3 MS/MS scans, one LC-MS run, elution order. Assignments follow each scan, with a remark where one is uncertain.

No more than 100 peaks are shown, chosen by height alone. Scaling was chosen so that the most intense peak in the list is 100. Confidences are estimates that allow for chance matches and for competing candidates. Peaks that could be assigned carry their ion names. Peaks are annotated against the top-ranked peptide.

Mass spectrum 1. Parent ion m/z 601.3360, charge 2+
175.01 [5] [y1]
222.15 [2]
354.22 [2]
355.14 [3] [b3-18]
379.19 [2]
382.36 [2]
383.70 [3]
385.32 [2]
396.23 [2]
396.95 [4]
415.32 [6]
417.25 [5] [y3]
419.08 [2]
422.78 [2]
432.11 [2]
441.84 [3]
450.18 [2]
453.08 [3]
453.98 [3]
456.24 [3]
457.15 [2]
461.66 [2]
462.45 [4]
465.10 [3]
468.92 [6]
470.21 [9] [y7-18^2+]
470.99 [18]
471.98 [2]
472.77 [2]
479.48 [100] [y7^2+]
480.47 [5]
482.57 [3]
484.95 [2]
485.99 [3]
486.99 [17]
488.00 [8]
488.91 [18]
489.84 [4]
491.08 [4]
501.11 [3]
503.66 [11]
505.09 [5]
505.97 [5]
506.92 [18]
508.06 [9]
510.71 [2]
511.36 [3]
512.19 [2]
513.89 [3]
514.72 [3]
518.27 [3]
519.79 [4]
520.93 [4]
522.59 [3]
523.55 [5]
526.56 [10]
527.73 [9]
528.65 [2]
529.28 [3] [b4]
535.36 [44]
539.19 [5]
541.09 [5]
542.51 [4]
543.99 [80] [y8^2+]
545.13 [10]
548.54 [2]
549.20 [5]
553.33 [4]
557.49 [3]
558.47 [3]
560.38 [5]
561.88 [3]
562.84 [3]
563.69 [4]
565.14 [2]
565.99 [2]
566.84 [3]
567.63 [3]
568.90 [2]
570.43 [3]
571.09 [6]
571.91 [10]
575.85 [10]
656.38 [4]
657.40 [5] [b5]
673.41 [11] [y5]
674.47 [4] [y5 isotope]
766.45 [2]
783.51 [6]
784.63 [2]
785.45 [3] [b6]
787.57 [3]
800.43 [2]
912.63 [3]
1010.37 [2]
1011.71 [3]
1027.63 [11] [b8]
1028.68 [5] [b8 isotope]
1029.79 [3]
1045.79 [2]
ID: DEKRQKLER - 98%

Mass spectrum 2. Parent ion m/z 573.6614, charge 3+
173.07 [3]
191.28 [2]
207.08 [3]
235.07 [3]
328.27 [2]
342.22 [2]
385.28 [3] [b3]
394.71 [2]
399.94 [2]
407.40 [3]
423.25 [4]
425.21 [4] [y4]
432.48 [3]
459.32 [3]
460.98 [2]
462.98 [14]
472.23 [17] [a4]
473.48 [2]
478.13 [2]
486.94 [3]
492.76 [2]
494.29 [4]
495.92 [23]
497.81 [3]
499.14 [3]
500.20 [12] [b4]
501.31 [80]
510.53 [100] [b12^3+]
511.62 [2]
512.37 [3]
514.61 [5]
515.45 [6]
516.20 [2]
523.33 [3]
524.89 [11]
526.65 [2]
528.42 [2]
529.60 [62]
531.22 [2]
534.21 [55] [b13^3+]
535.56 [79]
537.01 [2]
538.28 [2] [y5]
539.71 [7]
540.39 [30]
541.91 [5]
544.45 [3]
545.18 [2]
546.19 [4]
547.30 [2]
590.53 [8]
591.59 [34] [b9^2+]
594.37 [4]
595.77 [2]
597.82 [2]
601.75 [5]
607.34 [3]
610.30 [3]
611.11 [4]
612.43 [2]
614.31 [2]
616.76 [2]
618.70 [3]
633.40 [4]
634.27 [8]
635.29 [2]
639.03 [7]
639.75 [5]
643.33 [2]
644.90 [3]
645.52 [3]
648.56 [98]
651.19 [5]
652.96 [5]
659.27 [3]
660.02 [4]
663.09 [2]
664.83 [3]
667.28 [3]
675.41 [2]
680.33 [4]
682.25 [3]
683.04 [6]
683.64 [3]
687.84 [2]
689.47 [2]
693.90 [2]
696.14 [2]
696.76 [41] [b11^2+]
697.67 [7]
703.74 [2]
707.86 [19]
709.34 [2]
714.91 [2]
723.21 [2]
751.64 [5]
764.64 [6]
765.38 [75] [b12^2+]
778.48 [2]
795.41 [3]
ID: DIRDIWLRIIPHAT - 90%

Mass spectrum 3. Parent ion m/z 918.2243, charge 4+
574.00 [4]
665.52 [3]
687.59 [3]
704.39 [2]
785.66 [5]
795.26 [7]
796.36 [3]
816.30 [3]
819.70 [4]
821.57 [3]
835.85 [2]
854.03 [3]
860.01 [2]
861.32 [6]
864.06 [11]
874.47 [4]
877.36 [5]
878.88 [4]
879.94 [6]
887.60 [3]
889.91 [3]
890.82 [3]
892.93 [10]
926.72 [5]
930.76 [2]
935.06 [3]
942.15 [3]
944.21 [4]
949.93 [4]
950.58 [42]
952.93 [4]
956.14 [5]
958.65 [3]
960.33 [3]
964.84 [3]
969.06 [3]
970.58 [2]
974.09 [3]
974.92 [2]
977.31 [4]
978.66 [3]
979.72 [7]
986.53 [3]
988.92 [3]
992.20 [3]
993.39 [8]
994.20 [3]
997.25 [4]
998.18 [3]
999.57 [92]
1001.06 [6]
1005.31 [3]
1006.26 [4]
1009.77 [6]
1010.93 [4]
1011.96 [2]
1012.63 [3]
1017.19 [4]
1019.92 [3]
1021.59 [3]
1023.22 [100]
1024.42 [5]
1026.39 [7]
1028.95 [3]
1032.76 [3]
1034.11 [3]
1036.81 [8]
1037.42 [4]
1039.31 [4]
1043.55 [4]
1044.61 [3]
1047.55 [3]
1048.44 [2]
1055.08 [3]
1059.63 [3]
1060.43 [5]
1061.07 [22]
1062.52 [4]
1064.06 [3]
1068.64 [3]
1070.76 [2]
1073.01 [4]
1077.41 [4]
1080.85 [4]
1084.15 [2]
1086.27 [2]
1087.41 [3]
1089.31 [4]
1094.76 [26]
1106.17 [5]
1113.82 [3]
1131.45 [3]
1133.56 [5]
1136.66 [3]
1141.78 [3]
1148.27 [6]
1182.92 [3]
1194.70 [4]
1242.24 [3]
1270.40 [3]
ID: no peptide assigned

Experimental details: Organism: Schizosaccharomyces pombe OY26. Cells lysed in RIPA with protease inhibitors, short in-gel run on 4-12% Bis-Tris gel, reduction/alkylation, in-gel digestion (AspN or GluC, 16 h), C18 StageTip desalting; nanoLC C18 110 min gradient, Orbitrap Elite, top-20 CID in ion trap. The digest was prepared with Asp-N. Spectra from LTQ Orbitrap Elite, fragmentation method CID. Fragment tolerance: 0.5 m/z.